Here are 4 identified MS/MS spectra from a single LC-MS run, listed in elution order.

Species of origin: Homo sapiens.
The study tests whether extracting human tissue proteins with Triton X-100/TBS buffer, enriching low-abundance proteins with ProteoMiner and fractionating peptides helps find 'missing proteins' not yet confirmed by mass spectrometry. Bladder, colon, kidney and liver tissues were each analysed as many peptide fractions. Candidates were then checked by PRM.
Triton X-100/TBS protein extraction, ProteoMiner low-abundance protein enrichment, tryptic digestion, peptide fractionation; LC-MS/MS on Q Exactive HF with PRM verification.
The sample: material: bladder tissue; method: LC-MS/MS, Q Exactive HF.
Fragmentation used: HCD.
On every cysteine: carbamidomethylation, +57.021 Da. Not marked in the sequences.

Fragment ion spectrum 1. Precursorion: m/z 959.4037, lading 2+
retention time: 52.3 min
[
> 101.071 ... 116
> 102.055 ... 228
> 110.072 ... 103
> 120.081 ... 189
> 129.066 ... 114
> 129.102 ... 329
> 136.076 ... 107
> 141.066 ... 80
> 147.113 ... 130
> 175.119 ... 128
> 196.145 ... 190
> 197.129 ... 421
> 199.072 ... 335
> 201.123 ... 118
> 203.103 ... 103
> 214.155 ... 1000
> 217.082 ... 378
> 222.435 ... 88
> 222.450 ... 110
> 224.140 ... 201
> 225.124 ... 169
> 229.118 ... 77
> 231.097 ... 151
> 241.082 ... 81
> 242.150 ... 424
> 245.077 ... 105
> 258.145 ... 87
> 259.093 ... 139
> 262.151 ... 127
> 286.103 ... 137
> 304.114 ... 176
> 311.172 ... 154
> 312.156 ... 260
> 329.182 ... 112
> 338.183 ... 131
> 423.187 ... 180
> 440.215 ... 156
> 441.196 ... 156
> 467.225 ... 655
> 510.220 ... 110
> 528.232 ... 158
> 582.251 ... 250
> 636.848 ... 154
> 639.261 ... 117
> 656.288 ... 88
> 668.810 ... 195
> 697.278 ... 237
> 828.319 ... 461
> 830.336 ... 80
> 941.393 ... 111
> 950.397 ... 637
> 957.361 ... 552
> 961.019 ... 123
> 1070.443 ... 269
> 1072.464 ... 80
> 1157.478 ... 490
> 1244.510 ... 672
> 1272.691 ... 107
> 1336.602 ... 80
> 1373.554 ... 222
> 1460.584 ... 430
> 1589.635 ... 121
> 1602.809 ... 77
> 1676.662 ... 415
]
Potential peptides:
- QLSESESSLEMDDERY - confident
Peak annotations: 101.071 = a_1, 102.055 = immonium E, 136.076 = immonium Y, 199.072 = int SE-H2O, 201.123 = int LS, 214.155 = a_2, 217.082 = int SE, 224.140 = b_2-H2O, 225.124 = b_2-NH3, 242.150 = b_2, 245.077 = int DE, 286.103 = int SES-H2O, 304.114 = int SES, 311.172 = b_3-H2O, 312.156 = b_3-NH3, 329.182 = b_3, 338.183 = y_2, 440.215 = b_4-H2O, 441.196 = b_4-NH3, 467.225 = y_3, 528.232 = b_5-NH3, 582.251 = y_4, 656.288 = b_6-H2O, 697.278 = y_5, 828.319 = y_6, 950.397 = p-H2O^2+, 957.361 = y_7, 1070.443 = y_8, 1157.478 = y_9, 1244.510 = y_10, 1373.554 = y_11, 1460.584 = y_12, 1589.635 = y_13, 1676.662 = y_14

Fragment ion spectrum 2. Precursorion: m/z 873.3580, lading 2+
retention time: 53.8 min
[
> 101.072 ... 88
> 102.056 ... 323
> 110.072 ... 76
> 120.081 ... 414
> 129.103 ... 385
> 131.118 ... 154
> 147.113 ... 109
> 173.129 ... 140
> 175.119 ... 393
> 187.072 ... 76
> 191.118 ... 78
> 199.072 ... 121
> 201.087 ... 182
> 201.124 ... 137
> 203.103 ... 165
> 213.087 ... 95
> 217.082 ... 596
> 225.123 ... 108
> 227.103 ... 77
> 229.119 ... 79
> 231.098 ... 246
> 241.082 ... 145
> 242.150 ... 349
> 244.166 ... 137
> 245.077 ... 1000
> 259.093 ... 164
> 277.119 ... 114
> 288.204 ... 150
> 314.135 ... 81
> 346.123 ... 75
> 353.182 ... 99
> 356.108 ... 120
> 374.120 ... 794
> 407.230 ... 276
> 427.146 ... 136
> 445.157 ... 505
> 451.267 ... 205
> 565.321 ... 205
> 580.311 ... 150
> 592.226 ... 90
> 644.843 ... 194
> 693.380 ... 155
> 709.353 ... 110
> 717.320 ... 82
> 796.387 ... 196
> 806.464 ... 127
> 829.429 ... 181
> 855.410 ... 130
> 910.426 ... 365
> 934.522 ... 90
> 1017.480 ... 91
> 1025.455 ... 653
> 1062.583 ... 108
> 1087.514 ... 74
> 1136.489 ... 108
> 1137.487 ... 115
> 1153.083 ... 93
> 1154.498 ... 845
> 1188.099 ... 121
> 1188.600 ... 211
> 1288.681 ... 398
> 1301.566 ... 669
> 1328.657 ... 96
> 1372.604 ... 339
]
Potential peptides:
- DEEAFEDNSEEYIR - confident
Peak annotations: 102.056 = immonium E, 120.081 = immonium F, 175.119 = y_1, 201.087 = int EA, 217.082 = a_2, 231.098 = int EE-CO, 241.082 = int EE-H2O, 245.077 = b_2, 259.093 = int EE, 277.119 = int FE, 288.204 = y_2, 346.123 = a_3, 356.108 = b_3-H2O, 374.120 = b_3, 427.146 = b_4-H2O, 445.157 = b_4, 451.267 = y_3, 580.311 = y_4, 592.226 = b_5, 709.353 = y_5, 796.387 = y_6, 910.426 = y_7, 1025.455 = y_8, 1136.489 = y_9-H2O, 1137.487 = y_9-H2O iso1, 1154.498 = y_9, 1301.566 = y_10, 1372.604 = y_11
Likely co-fragmented peptide: IQAGEIGEMKDGVPEGAQLQGPVHR (3+), giving 242.150 = b_2, 565.321 = y_5, 693.380 = y_6, 806.464 = y_7, 934.522 = y_8, 1062.583 = y_10, 1288.681 = y_12, 1328.657 = b_13

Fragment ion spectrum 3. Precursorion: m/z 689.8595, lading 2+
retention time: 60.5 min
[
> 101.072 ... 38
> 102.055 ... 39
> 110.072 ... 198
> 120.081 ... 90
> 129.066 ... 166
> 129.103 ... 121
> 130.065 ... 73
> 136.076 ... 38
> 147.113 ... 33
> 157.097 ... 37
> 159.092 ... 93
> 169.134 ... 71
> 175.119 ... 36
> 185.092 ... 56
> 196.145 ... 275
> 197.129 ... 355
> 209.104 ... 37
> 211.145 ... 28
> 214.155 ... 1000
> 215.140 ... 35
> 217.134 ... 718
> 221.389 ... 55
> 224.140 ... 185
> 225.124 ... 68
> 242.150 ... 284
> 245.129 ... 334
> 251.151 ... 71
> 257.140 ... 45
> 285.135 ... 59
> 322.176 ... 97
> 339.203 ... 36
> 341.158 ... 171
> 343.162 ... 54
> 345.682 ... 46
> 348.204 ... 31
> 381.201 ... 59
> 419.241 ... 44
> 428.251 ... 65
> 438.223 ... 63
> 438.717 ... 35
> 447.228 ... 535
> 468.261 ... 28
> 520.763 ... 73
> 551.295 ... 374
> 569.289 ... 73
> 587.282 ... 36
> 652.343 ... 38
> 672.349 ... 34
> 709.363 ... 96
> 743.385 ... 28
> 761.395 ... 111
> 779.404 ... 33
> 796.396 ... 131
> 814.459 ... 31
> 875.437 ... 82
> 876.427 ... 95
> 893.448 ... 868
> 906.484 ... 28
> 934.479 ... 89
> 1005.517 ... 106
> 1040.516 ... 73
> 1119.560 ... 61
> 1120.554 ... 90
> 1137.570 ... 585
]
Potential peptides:
- QIPFPSGTPLHAN - confident
Peak annotations: 101.072 = a_1, 110.072 = immonium H, 120.081 = immonium F, 157.097 = int PS-CO, 185.092 = int PS, 209.104 = int HA, 211.145 = int IP, 214.155 = a_2, 217.134 = int PF-CO, 224.140 = b_2-H2O, 225.124 = b_2-NH3, 242.150 = b_2, 245.129 = int PF, 251.151 = int LH, 322.176 = b_3-NH3, 339.203 = b_3, 341.158 = y_3, 343.162 = int PSGT, 348.204 = int PLH, 419.241 = int PLHA, 438.223 = y_9-H2O^2+, 438.717 = y_9-NH3^2+, 447.228 = y_9^2+, 468.261 = b_4-H2O, 520.763 = y_10^2+, 551.295 = y_5, 569.289 = y_11^2+, 587.282 = int PFPSGT, 652.343 = y_6, 709.363 = y_7, 796.396 = y_8, 875.437 = y_9-H2O, 876.427 = y_9-NH3, 893.448 = y_9, 1040.516 = y_10, 1119.560 = y_11-H2O, 1120.554 = y_11-NH3, 1137.570 = y_11

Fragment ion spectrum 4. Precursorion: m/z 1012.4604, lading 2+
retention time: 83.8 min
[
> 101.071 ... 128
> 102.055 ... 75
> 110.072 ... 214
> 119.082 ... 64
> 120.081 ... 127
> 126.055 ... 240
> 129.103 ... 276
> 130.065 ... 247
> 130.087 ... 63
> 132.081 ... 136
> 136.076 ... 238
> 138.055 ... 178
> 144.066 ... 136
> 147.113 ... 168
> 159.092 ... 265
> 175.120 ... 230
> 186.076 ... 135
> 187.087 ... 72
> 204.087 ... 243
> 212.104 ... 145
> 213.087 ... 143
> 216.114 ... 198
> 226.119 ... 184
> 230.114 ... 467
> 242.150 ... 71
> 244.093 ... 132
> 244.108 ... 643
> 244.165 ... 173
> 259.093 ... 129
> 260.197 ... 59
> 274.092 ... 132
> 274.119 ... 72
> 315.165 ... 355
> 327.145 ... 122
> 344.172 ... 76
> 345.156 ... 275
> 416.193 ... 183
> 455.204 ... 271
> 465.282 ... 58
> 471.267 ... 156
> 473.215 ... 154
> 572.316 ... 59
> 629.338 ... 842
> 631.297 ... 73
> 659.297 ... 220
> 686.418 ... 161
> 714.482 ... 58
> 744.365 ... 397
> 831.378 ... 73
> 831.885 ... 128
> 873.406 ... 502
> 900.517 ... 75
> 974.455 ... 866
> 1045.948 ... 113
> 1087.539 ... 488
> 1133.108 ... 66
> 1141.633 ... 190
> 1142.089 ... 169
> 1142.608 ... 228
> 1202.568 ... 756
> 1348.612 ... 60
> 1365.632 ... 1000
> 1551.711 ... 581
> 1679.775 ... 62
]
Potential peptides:
- GWTQWYDLTEDGTRPQA - confident
Peak annotations: 101.071 = immonium Q, 102.055 = immonium E, 136.076 = immonium Y, 159.092 = immonium W, 212.104 = int TQ-H2O, 216.114 = a_2, 226.119 = int PQ, 230.114 = int TQ, 244.108 = b_2, 315.165 = y_3, 327.145 = b_3-H2O, 345.156 = b_3, 416.193 = int WTQ, 455.204 = b_4-H2O, 471.267 = y_4, 473.215 = b_4, 572.316 = y_5, 629.338 = y_6, 631.297 = a_5, 659.297 = b_5, 744.365 = y_7, 831.378 = y_14-H2O^2+, 831.885 = y_14-H2O^2+ iso1, 873.406 = y_8, 974.455 = y_9, 1087.539 = y_10, 1202.568 = y_11, 1348.612 = y_12-NH3, 1365.632 = y_12, 1551.711 = y_13, 1679.775 = y_14